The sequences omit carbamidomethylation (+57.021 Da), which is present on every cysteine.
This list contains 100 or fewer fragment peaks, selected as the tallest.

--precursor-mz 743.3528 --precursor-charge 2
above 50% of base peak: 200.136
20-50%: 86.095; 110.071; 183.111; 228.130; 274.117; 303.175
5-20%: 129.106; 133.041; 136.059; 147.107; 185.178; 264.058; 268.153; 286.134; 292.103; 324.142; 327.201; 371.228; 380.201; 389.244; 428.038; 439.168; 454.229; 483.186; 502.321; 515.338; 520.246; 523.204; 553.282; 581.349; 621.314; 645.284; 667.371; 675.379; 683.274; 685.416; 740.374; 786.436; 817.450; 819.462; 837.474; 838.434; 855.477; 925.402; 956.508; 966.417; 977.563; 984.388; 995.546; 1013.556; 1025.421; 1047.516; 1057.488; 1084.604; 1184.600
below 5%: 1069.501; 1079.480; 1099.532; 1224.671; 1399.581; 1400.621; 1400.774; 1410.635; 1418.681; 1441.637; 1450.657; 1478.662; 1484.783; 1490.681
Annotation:
m/z 147.107: y1
m/z 389.244: y3
m/z 502.321: y4
m/z 817.450: y7
m/z 1047.516: y9
m/z 1184.600: y10
m/z 439.168: b3
m/z 984.388: b8
m/z 129.106: y1-18
m/z 371.228: y3-18
m/z 1079.480: b9-18
m/z 274.117: a2
m/z 483.186: HTED internal
m/z 86.095: immonium L/I
m/z 110.071: immonium H
Matches:
- DWHTEDAEIELK | 99%
Theoretical neutral mass: 1484.6783 Da | Precursor mass error: +8.5 ppm | Intensity explained: 25% | Bonds covered: 6 of 11 | Order not fixed by the main ion series: D1-W2, T4-E5, D6-E8, E10-L11

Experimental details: Cleavage enzyme: trypsin.